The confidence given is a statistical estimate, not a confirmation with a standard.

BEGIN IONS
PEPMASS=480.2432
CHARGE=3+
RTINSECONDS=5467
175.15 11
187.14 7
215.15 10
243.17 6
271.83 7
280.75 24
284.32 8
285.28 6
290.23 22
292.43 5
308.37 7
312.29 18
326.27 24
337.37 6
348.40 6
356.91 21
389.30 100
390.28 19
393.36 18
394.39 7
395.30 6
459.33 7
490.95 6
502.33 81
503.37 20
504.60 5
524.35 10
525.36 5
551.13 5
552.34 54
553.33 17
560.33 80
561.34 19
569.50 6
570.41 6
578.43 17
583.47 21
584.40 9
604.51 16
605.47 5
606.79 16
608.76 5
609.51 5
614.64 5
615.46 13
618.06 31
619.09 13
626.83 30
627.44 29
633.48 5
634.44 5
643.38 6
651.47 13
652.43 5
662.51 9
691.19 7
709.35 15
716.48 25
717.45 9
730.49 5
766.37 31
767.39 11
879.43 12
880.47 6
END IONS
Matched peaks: 175.15 (y1 +R), 312.29 (y2 +H), 459.33 (y3 +F), 560.33 (y4 +T), 280.75 (y4^2), 337.37 (y5^2 +L), 730.49 (y6 +G), 578.43 (y9^2 +FYD), 626.83 (y10^2 +P), 284.32 (b2 +K[Carboxymethyl]P), 709.35 (b5 +FYD), 766.37 (b6 +G), 879.43 (b7 +L), 490.95 (b8^2 +T), 356.91 (y6-18^2), 618.06 (y10-18^2), 561.34 (y4+i), 767.39 (b6+i), 880.47 (b7+i)
First choice: K[Carboxymethyl]PFYDGLTFHR [fair]

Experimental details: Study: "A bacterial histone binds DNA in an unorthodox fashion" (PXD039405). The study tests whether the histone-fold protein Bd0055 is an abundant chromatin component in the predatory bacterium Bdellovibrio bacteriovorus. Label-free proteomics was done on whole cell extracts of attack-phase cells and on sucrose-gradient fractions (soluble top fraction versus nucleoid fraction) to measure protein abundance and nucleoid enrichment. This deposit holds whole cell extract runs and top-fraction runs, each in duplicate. Recorded for this sample: organism: Bdellovibrio bacteriovorus; material: cells; extract: sucrose gradient top fraction (soluble cytosolic proteins); method: LTQ Orbitrap Velos, CID, 120 min stepped gradient. Protease used: trypsin. Fragmentation | CID. Expect fragment mass errors of up to 0.5 m/z.